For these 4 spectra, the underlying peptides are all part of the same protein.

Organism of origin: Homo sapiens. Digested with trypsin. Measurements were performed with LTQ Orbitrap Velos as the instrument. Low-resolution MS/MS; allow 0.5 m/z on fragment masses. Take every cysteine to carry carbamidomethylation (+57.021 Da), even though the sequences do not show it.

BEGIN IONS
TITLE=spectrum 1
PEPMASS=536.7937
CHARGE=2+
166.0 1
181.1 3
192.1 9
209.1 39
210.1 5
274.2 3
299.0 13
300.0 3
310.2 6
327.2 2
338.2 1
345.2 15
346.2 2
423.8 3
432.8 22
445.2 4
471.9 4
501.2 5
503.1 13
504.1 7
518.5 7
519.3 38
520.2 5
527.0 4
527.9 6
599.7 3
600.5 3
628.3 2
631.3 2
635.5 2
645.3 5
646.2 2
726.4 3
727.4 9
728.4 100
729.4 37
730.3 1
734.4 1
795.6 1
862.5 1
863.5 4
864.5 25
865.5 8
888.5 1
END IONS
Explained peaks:
* 445.2 = y3
* 631.3 = y4
* 728.4 = y5
* 864.5 = y6
* 432.8 = y6++
* 501.2 = y7++
* 209.1 = b2
* 345.2 = b3
* 628.3 = b5
* 888.5 = b7
* 192.1 = b2-NH3
* 327.2 = b3-H2O
* 181.1 = a2
* 527.9 = parent-H2O++
* 729.4 = y5 13C
* 865.5 = y6 13C
Best candidate: AHK[Label:13C(6)15N(2)]PWPYR[Label:13C(6)15N(4)]
Chance of being right: 0.99

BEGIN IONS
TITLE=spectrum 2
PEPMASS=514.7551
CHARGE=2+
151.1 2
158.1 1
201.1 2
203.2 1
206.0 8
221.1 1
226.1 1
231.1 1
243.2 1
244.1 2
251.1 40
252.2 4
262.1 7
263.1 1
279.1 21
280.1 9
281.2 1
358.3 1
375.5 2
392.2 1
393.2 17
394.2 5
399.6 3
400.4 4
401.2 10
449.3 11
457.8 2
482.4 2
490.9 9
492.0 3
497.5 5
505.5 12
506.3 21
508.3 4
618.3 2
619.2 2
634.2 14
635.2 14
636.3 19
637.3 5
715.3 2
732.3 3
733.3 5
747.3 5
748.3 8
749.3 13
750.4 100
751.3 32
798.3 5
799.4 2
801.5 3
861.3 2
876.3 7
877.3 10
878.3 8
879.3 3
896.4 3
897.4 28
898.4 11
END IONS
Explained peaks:
* 151.1 = y1
* 280.1 = y2
* 508.3 = y4
* 636.3 = y5
* 750.4 = y6
* 897.4 = y7
* 449.3 = y7++
* 279.1 = b2
* 749.3 = b6
* 878.3 = b7
* 262.1 = y2-H2O
* 733.3 = y6-NH3
* 861.3 = b7-NH3
* 251.1 = a2
* 393.2 = y3 or b3
* 505.5 = parent-H2O++
* 637.3 = y5 13C
* 751.3 = y6 13C
* 898.4 = y7 13C
Best candidate: MFNQDIEK[Label:2H(4)]
Chance of being right: 0.99

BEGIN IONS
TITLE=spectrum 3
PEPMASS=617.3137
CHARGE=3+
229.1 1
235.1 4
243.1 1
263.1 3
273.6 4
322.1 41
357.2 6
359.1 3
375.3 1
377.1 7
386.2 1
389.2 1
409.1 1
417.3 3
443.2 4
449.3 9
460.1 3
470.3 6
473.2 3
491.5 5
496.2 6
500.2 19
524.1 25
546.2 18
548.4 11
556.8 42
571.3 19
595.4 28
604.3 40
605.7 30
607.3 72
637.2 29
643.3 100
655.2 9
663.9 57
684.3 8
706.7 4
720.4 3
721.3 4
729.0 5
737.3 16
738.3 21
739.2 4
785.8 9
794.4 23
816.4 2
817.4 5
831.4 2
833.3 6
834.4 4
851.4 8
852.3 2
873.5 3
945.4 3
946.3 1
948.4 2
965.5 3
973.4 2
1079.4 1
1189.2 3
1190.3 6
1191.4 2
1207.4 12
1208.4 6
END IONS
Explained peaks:
* 449.3 = y4
* 546.2 = y5
* 273.6 = y5++
* 643.3 = y6
* 322.1 = y6++
* 443.2 = y8++
* 500.2 = y9++
* 556.8 = y10++
* 607.3 = y11++
* 663.9 = y12++
* 737.3 = y13++
* 794.4 = y14++
* 263.1 = b2
* 377.1 = b3
* 524.1 = b4
* 637.2 = b5
* 738.3 = b6
* 851.4 = b7
* 965.5 = b8
* 1079.4 = b9
* 1207.4 = b10
* 604.3 = b10++
* 548.4 = y10-NH3++
* 359.1 = b3-H2O
* 721.3 = b6-NH3
* 833.3 = b7-H2O
* 595.4 = b10-H2O++
* 235.1 = a2
* 785.8 = y14-NH3++ or y14-H2O++
* 739.2 = b6 13C
* 852.3 = b7 13C
* 1208.4 = b10 13C
Best candidate: DFNFLTLNNQPPPGNR[Label:13C(6)]
Chance of being right: 0.99

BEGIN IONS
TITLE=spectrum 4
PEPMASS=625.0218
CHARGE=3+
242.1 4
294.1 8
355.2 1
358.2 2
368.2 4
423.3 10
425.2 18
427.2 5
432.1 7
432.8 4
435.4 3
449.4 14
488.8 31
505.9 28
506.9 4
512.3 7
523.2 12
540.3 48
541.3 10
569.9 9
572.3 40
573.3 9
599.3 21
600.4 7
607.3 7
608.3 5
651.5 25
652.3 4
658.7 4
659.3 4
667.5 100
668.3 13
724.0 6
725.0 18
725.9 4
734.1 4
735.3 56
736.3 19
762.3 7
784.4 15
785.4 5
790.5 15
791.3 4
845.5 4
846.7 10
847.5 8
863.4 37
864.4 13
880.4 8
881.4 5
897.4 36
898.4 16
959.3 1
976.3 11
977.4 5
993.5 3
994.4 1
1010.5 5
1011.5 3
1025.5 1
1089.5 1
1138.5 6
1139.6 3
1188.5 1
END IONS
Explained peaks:
* 294.1 = y2
* 425.2 = y3
* 572.3 = y4
* 735.3 = y5
* 368.2 = y5++
* 863.4 = y6
* 976.3 = y7
* 488.8 = y7++
* 1089.5 = y8
* 667.5 = y10++
* 724.0 = y11++
* 427.2 = b4
* 540.3 = b5
* 784.4 = b7
* 897.4 = b8
* 449.4 = b8++
* 1010.5 = b9
* 505.9 = b9++
* 1138.5 = b10
* 569.9 = b10++
* 651.5 = b11++
* 725.0 = b12++
* 790.5 = b13++
* 846.7 = b14++
* 523.2 = b5-NH3
* 993.5 = b9-NH3
* 512.3 = a5
* 541.3 = b5 13C
* 573.3 = y4 13C
* 736.3 = y5 13C
* 785.4 = b7 13C
* 864.4 = y6 13C
* 898.4 = b8 13C
* 977.4 = y7 13C
* 994.4 = b9-NH3 13C
* 1011.5 = b9 13C
* 1139.6 = b10 13C
Best candidate: LANQIPFIIQYFMLR[Label:13C(6)]
Chance of being right: 0.99

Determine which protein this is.
Interferon-induced GTP-binding protein Mx2 (MX2, P20592).

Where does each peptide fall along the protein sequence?
AHKPWPYR (4-11), DFNFLTLNNQPPPGNR (62-77), MFNQDIEK (428-435), LANQIPFIIQYFMLR (641-655).

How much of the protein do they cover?
7% of the protein: 47 of 715 residues.